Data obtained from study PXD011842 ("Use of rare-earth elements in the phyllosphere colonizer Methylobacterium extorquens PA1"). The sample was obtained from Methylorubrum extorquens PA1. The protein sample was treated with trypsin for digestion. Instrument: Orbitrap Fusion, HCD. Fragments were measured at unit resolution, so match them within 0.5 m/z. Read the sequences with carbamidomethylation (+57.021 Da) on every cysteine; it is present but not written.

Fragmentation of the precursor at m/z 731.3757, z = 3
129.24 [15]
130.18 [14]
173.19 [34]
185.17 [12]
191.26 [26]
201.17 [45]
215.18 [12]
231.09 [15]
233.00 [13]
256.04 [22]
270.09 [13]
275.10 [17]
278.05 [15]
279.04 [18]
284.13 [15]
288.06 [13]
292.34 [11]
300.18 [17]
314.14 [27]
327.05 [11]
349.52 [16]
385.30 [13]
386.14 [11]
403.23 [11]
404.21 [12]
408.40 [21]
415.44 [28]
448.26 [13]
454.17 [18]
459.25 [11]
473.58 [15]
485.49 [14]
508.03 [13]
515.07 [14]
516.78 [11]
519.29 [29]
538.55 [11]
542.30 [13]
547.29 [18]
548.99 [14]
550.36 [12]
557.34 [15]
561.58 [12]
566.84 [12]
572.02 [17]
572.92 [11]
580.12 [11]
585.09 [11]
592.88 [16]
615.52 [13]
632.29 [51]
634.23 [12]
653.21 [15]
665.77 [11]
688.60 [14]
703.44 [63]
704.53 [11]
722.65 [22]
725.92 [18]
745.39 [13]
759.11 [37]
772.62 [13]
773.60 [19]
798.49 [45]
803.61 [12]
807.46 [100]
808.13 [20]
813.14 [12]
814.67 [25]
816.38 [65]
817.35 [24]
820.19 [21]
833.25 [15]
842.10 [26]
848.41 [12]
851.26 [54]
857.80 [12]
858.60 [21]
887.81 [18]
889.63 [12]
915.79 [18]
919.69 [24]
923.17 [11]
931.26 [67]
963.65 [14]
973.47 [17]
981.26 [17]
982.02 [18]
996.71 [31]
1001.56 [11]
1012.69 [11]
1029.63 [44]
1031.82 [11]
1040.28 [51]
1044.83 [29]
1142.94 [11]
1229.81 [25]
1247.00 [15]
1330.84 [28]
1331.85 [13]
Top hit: ISMCSPWTSINVLAIDEKK (prob. 99%)
PTMs: only the fixed ones; Chemical formula: C96H158N24O30S2; Monoisotopic mass: 2191.1017 Da; Mass error: +1.6 ppm; Intensity explained: 44%; Protein match: Amidinotransferase (gatm, A0A1S1P0T0); Protein positions: 326-344; Taxon: Methylorubrum extorquens; Order not shown by the fragments: N11-V12
What each peak is:
275.10: y2
404.21: y3
519.29: y4
632.29: y5
703.44: y6
816.38: y7
1029.63: y9
572.02: y10^2
1229.81: y11
615.52: y11^2
1330.84: y12
759.11: y13^2
807.46: y14^2
851.26: y15^2
931.26: y16^2
996.71: y17^2
1040.28: y18^2
201.17: b2
745.39: b13^2
314.14: b3-H2O
173.19: a2
798.49: y7-H2O or y14-H2O^2
704.53: y6 M+1
817.35: y7 M+1
1331.85: y12 M+1